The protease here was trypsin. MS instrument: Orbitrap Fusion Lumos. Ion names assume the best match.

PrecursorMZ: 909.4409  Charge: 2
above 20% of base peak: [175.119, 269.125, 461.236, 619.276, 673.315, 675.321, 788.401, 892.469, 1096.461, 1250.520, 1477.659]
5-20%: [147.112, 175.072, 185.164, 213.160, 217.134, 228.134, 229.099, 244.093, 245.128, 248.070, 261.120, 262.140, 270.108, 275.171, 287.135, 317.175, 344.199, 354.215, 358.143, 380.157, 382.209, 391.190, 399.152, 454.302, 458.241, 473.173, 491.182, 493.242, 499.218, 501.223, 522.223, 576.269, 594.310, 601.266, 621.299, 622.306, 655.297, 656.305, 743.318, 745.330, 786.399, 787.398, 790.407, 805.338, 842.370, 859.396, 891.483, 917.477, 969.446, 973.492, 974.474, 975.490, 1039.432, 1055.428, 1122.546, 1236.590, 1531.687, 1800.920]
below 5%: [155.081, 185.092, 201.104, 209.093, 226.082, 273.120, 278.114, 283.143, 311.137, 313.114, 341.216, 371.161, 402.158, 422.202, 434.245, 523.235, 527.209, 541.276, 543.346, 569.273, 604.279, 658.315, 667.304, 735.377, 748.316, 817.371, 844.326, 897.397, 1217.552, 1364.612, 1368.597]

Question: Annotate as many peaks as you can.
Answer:
ion	m/z
y1	147.11
a2	185.16
b2	213.16
y2	262.14
PGN internal	269.13
b3	341.22
EPM internal	358.14
VQPG internal	382.21
PMED internal	473.17
y4	522.22
y5-H2O	601.27
y5	619.28
y6	748.32
y7	805.34
y9	1039.43
y10	1096.46
y14	1477.66

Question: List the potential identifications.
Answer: IVQPGNLGFSGEPMEDK [0.99]